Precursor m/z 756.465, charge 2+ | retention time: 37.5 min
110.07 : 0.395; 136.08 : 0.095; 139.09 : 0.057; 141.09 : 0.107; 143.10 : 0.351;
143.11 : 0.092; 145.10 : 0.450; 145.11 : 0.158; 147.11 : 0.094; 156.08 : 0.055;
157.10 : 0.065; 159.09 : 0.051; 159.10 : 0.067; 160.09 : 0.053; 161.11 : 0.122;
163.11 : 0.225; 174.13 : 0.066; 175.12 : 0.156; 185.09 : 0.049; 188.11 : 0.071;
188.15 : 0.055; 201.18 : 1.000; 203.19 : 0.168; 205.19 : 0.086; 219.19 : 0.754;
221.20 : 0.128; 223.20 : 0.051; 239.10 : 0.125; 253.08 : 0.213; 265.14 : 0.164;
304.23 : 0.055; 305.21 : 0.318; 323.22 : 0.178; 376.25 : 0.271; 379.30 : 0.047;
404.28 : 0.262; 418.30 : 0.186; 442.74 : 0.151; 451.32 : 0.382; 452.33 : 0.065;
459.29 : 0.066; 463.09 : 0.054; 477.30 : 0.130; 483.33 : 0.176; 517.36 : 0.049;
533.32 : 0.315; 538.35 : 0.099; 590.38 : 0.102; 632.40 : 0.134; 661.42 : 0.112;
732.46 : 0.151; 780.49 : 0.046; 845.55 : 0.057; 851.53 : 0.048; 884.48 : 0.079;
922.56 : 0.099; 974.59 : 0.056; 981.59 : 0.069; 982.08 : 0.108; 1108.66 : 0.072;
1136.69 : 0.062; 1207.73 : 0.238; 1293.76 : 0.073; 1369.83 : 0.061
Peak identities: b1 = 376.25, y1 = 451.32, b2-H2O = 459.29, b2 = 477.30, y2 = 538.35, b3 = 590.38, b4 = 661.42, b5 = 732.46, y4 = 780.49, b6 = 845.55, y5 = 851.53, y6 = 922.56, b7 = 974.59, y8 = 1136.69
Top hit: [iTRAQ8plex]-ATIAALESK[iTRAQ8plex] (high)
Calculated monoisotopic mass: 1510.9180 Da | Share of listed intensity explained: 17% | Backbone bonds with an ion: 8 of 8 | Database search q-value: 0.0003 | Protein: Putative myosin heavy chain, non-muscle-like (C7M84_023302, A0A3R7MQU7) | Order not fixed by the main ion series: none

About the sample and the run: The specimen is from Penaeus vannamei. Recorded for this sample: material: hepatopancreas; treatment: white spot syndrome virus infection; time: 12 h post infection. The protein sample was treated with trypsin for digestion. Instrument | Q Exactive HF.